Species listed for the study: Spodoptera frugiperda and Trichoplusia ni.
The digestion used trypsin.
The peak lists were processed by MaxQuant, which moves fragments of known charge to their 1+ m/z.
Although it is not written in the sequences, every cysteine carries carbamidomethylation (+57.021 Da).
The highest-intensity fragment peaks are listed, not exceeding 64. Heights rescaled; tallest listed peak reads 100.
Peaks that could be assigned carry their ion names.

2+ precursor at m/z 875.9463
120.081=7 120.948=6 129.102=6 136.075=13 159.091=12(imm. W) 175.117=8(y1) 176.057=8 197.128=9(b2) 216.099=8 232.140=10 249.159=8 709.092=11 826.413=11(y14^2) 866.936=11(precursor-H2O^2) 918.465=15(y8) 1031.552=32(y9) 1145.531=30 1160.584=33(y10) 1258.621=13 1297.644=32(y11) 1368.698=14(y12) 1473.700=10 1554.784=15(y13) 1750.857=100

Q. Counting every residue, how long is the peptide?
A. The peptide is 15 residues long.

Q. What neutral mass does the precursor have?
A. It is 1749.878 Da, since (m/z − 1.00728) × 2 gives that value.

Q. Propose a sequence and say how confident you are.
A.
1. VPWAHELNQAELTSR (firm)

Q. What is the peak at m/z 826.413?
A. The identity of the m/z 826.413 peak is y14^2: the last 14 residues (PWAHELNQAELTSR), charge 2+.

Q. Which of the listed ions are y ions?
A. y1, y8, y9, y10, y11, y12, y13 and y14.